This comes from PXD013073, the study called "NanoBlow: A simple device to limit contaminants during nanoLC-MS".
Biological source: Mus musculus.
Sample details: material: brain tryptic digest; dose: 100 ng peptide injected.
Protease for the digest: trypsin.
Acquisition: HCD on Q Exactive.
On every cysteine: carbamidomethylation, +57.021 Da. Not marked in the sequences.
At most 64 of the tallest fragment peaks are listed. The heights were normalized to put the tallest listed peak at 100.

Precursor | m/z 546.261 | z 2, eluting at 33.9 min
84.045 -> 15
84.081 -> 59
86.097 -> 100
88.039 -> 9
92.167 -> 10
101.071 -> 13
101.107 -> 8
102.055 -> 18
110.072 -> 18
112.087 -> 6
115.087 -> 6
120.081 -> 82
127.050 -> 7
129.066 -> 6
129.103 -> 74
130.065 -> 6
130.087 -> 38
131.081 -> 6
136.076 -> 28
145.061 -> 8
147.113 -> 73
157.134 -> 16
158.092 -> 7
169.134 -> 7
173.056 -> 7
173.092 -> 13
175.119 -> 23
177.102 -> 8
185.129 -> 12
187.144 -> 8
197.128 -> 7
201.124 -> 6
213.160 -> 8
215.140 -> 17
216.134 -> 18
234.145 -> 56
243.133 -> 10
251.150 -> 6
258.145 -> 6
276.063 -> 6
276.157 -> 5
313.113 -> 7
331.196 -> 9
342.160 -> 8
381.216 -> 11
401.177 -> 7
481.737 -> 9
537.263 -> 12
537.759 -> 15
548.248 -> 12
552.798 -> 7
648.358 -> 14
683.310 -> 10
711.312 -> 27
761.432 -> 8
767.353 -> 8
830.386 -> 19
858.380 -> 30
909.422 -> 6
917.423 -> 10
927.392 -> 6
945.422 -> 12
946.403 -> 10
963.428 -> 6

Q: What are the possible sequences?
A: ERDFYFSK (prob. 99%)

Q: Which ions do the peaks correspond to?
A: imm. E-H2O (84.045); imm. K-NH3 (84.081); imm. D (88.039); imm. K (101.107); a1 (102.055); imm. R-NH3 (112.087); imm. F (120.081); y1-H2O (129.103); y1-NH3 (130.087); imm. Y (136.076); y1 (147.113); y2-H2O (216.134); y2 (234.145); y3 (381.216); b3 (401.177); y7 2+ (481.737); precursor-H2O 2+ (537.263); precursor-H2O 2+ isotope (537.759); b4 (548.248); b5 (711.312); a6 (830.386); b6 (858.380)

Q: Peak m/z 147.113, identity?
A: Assignment for m/z 147.113: y1, i.e. the last residue (K), charge 1+.

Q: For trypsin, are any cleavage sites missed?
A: n = 1; after R2.

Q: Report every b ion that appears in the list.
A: b3, b4, b5 and b6.